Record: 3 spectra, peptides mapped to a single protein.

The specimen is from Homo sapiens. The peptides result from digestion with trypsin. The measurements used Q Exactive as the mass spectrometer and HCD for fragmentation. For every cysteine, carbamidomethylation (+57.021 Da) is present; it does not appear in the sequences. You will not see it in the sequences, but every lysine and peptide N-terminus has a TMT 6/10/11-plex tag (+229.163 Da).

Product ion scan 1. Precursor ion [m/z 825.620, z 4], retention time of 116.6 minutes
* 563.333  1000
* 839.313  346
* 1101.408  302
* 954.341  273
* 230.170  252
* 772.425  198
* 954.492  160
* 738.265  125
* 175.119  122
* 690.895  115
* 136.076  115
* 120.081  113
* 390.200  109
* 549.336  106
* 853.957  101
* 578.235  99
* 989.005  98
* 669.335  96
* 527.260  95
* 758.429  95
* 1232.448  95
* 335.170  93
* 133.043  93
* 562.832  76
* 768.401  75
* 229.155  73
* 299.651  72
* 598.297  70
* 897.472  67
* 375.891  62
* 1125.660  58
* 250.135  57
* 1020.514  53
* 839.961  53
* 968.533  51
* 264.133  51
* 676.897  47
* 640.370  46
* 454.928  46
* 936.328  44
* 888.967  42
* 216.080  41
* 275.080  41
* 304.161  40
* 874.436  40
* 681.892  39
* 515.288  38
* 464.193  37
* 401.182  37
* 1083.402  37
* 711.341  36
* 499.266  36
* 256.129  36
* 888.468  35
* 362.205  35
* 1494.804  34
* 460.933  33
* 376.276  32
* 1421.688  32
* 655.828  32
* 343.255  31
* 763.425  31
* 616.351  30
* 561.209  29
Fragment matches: 175.119 [y_1]; 304.161 [y_2]; 464.193 [y_3]; 578.235 [y_4]; 738.265 [y_5]; 839.313 [y_6]; 954.341 [y_7]; 1101.408 [y_8]; 1232.448 [y_9]; 390.200 [b_1]; 527.260 [b_2]; 264.133 [b_2^2+]; 598.297 [b_3]; 299.651 [b_3^2+]; 669.335 [b_4]; 335.170 [b_4^2+]; 768.401 [b_5]; 1125.660 [b_6]; 563.333 [b_6^2+]; 375.891 [b_6^3+]; 640.370 [b_8^2+]; 690.895 [b_9^2+]; 460.933 [b_9^3+]; 772.425 [b_10^2+]; 515.288 [b_10^3+]; 853.957 [b_11^2+]; 897.472 [b_12^2+]; 954.492 [b_13^2+]; 561.209 [y_4-NH3]; 936.328 [y_7-H2O]; 1083.402 [y_8-H2O]; 681.892 [b_9-H2O^2+]; 763.425 [b_10-H2O^2+]; 888.468 [b_12-H2O^2+]; 888.967 [b_12-NH3^2+]; 362.205 [a_1]; 499.266 [a_2]; 256.129 [int. PGT]; 275.080 [int. NC]; 120.081 [F immonium]; 133.043 [C(cam) immonium]; 136.076 [Y immonium]; 230.170 [intact tag]
Likeliest peptide: CHAAVKPGTYYSNCMFDTCNCER (prob. 0.99)

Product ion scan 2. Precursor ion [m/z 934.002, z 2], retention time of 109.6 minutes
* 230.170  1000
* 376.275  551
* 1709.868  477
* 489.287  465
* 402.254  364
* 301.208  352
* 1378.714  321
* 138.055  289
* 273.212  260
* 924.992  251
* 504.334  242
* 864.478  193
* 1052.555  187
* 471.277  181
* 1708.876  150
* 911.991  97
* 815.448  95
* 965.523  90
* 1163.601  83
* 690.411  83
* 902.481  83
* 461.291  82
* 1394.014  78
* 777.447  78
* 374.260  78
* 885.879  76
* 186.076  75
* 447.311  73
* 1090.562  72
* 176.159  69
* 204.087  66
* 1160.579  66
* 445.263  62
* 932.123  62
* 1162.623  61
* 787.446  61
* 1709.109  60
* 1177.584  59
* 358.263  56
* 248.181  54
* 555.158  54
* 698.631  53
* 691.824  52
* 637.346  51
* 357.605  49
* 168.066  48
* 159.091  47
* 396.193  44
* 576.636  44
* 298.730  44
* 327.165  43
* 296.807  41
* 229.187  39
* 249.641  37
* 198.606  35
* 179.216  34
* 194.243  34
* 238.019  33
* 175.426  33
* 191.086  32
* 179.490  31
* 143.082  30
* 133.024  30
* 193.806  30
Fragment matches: 376.275 [y_1]; 504.334 [y_2]; 690.411 [y_3]; 777.447 [y_4]; 864.478 [y_5]; 965.523 [y_6]; 1052.555 [y_7]; 1378.714 [y_10]; 301.208 [b_1]; 402.254 [b_2]; 489.287 [b_3]; 815.448 [b_6]; 902.481 [b_7]; 1090.562 [b_9]; 1177.584 [b_10]; 358.263 [y_1-H2O]; 1163.601 [y_8-NH3]; 471.277 [b_3-H2O]; 273.212 [a_1]; 374.260 [a_2]; 461.291 [a_3]; 787.446 [a_6]; 924.992 [prec-H2O^2+]; 327.165 [int. PTQ]; 159.091 [W immonium]; 230.170 [intact tag]
Likeliest peptide: ATSPTQSTSSWQK (prob. 0.99)

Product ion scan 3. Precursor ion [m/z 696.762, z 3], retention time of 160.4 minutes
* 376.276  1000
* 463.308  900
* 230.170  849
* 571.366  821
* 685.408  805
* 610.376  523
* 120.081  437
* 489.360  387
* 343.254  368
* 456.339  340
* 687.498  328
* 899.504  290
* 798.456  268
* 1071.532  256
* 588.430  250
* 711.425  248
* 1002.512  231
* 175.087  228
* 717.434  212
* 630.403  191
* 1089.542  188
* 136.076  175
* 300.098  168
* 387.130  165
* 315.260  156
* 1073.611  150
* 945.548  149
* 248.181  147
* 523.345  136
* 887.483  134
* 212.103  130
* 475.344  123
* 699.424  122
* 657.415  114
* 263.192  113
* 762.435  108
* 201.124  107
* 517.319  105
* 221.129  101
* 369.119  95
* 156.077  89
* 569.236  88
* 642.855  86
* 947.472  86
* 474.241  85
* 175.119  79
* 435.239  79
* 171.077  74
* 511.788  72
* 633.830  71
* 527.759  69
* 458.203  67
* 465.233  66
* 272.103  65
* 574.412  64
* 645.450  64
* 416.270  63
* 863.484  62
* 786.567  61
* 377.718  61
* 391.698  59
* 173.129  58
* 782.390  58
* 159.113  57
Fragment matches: 376.276 [y_1]; 489.360 [y_2]; 588.430 [y_3]; 687.498 [y_4]; 786.567 [y_5]; 416.270 [b_2]; 517.319 [b_3]; 630.403 [b_4]; 717.434 [b_5]; 945.548 [b_7]; 1073.611 [b_9]; 699.424 [b_5-H2O]; 230.170 [intact tag]
Likeliest peptide: SVTLSLDGAQTVVVIK (prob. 0.99)

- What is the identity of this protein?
  Mucin-5AC (MUC5AC, P98088).